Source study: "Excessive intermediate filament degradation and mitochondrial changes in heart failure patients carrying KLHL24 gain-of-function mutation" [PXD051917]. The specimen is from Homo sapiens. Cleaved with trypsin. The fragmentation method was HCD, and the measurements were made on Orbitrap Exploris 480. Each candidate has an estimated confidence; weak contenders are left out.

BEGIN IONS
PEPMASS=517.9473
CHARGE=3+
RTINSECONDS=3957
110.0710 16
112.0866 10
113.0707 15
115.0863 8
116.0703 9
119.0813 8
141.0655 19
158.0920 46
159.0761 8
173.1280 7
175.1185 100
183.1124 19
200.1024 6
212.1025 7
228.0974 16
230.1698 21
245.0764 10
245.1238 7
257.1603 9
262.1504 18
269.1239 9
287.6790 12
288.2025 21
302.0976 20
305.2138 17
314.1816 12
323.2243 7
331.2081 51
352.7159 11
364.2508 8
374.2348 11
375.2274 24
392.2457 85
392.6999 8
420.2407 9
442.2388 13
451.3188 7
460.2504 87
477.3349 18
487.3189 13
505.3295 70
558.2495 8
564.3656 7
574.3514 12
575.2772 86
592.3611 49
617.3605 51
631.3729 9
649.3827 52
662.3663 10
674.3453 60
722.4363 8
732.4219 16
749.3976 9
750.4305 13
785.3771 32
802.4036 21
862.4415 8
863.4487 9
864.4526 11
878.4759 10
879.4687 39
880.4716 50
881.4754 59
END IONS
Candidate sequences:
- [+304.2071]-SLSGTQVDEGVR	99%
Molecular formula: C58[13C]7H111N17[15N]2O24; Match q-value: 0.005; Protein: Dihydropyrimidinase-related protein 3 (DPYSL3, Q14195); Location: 539-550; Species: Homo sapiens; Peptide ends: one end was not made by the enzyme; Residues whose order the peaks leave open: G10-V11
Labelled peaks: imm(R-NH3) at 112.0866 | GT-H2O internal at 141.0655 | y1-NH3 at 158.0920 | GT internal at 159.0761 | y1 at 175.1185 | DE internal at 245.0764 | y2-NH3 at 257.1603 | DEG internal at 302.0976 | cleaved tag at 305.2138 | y3-NH3 at 314.1816 | y3 at 331.2081 | a1 at 364.2508 | b1 at 392.2457 | y7-H2O++ at 392.6999 | y4-H2O at 442.2388 | y4 at 460.2504 | a2 at 477.3349 | b2-H2O at 487.3189 | b2 at 505.3295 | y5-NH3 at 558.2495 | a3 at 564.3656 | b3-H2O at 574.3514 | y5 at 575.2772 | b3 at 592.3611 | b4-H2O at 631.3729 | b4 at 649.3827 | y6 at 674.3453 | a5 at 722.4363 | b5-H2O at 732.4219 | b5 at 750.4305 | y7-NH3 at 785.3771 | y7 at 802.4036